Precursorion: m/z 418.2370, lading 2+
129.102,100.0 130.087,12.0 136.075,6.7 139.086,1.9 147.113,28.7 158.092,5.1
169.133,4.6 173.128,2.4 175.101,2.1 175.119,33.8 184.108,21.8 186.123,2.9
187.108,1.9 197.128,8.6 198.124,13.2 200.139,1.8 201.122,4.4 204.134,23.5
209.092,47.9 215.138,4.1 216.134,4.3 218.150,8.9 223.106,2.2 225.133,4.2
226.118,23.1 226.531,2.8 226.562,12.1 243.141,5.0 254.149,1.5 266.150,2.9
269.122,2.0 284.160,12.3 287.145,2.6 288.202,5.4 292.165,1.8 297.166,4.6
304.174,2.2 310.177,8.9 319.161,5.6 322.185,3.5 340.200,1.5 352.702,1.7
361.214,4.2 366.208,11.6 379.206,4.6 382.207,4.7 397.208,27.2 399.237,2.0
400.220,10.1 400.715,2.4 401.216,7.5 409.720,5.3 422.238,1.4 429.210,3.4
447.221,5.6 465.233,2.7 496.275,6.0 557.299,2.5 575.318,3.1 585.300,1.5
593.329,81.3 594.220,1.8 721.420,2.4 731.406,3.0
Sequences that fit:
  NKPVSYK 99%
Formula: C38H62N10O11
Mass error: -0.6 ppm
Share of listed intensity explained: 55%
Bonds covered: 6 of 6
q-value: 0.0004
Protein's organism: Fervidobacterium pennivorans
Observed mass: 834.459 Da
Residues whose order the peaks leave open: none
Peak identities: y1-H2O = 129.102, y5 = 593.329, y1 = 147.113, y3 = 397.208, b2-NH3 = 226.118, int. PVS = 284.160, y1-NH3 = 130.087, y2 = 310.177, imm Y = 136.075, y4 = 496.275, int. PVSY = 447.221, p-NH3(2+) = 409.720, b2 = 243.141, y5(2+) = 297.166, b2-H2O = 225.133, y6(2+) = 361.214, b3-H2O = 322.185, y5-H2O = 575.318, int. PVS-H2O = 266.150, y6 = 721.420, y2-H2O = 292.165, y6-NH3(2+) = 352.702, b3 = 340.200, b4-NH3 = 422.238

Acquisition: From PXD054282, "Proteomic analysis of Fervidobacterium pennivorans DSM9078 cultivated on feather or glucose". This one is from Fervidobacterium pennivorans DSM 9078. The sample: strain: DSM 9078; genome: CP003260. Proteins were cut into peptides with trypsin. MS instrument: Orbitrap Exploris 480.